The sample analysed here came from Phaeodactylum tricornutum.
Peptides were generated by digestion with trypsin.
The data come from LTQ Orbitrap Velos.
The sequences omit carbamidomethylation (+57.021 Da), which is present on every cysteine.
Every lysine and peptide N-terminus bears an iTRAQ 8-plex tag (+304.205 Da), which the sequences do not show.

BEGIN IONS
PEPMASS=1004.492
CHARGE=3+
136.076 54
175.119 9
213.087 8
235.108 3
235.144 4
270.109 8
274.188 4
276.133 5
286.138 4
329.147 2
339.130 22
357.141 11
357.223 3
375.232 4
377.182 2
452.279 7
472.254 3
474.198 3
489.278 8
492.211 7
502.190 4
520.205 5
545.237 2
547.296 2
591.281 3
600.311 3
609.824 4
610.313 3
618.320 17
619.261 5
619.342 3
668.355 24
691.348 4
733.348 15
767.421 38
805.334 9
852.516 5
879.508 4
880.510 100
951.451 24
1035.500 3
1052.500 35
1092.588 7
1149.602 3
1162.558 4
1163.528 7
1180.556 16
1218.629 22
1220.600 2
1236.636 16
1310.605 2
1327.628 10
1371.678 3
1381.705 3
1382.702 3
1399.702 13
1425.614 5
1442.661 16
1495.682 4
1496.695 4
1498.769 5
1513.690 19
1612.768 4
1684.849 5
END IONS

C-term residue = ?
The residue is arginine (R).

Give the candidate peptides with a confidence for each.
FTDVLPDGSYVADFQTAFDENTVR
Confidence in the match: high, 99%

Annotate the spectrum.
136.076  imm(Y)
175.119  y1
213.087  int(PD)
270.109  int(PDG)
274.188  y2
276.133  int(FQ)
286.138  int(VAD)
357.141  int(PDGS)
357.223  y3-H2O
375.232  y3
377.182  int(FQT)
452.279  b1
472.254  y4-NH3
489.278  y4
492.211  int(DFQT)
520.205  int(PDGSY)
600.311  y5-H2O
618.320  y5
668.355  b3
733.348  y6
767.421  b4
852.516  a5
880.510  b5
951.451  y8
1052.500  y9
1092.588  b7
1149.602  b8
1162.558  y10-H2O
1163.528  y10-NH3
1180.556  y10
1218.629  b9-H2O
1236.636  b9
1310.605  y11-NH3
1327.628  y11
1381.705  b10-H2O
1382.702  b10-H2O+i
1399.702  b10
1425.614  y12-NH3
1442.661  y12
1495.682  y13-H2O
1496.695  y13-H2O+i
1498.769  b11
1513.690  y13
1612.768  y14
1684.849  b13

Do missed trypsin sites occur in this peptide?
No missed cleavages.

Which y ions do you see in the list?
y1, y2, y3, y4, y5, y6, y8, y9, y10, y11, y12, y13 and y14.

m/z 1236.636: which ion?
At m/z 1236.636 the ion is b9, which denotes the first 9 residues (FTDVLPDGS), charge 1+.

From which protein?
SSD domain-containing protein (PHATR_46867, B5Y414), residues 559 to 582.